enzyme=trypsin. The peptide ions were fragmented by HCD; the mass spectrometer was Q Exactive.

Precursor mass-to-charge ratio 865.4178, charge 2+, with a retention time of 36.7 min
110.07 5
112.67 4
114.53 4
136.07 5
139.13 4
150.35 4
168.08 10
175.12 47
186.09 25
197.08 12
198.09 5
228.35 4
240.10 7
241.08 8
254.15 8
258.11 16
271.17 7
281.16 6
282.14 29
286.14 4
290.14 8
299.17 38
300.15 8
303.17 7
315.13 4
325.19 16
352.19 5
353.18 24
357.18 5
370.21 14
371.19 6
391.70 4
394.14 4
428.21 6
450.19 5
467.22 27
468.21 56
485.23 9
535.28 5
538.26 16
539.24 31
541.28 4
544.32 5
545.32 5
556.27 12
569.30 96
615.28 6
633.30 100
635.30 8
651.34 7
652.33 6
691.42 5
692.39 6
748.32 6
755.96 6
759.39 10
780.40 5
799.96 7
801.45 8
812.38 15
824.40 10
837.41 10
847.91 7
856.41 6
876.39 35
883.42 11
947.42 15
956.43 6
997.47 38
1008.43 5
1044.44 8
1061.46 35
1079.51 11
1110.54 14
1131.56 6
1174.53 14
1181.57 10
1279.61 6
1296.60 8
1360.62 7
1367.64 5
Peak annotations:
168.08  b2-H2O
175.12  y1
186.09  b2
258.11  internal ADA
271.17  a3
281.16  b3-H2O
282.14  b3-NH3
290.14  y2
299.17  b3
300.15  internal LAD
315.13  internal AGAD
352.19  b4-H2O
353.18  b4-NH3
357.18  internal GLAD
370.21  b4
371.19  internal LADA
467.22  b5-H2O
468.21  b5-NH3
485.23  b5
538.26  b6-H2O
539.24  b6-NH3
556.27  b6
569.30  y5-CH4SO
615.28  y5-H2O
633.30  y5
651.34  b7-H2O
652.33  b7-NH3
748.32  y6
812.38  y8-CH4SO
837.41  b9-NH3
856.41  prec-H2O++
876.39  y8
883.42  y9-CH4SO
947.42  y9
997.47  y10-CH4SO
1044.44  y10-NH3
1061.46  y10
1079.51  b12-H2O
1110.54  y11-CH4SO
1174.53  y11
1360.62  y13
Ranked matches: {"QGLADAINAGADPM(+15.99)VDR": "99%"}
Modified residues: oxidation on M14
Intensity explained: 77%
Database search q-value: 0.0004
Observed mass: 1728.821 Da
Residues the ladder does not order: Q1-G2, G10-A11, P13-V15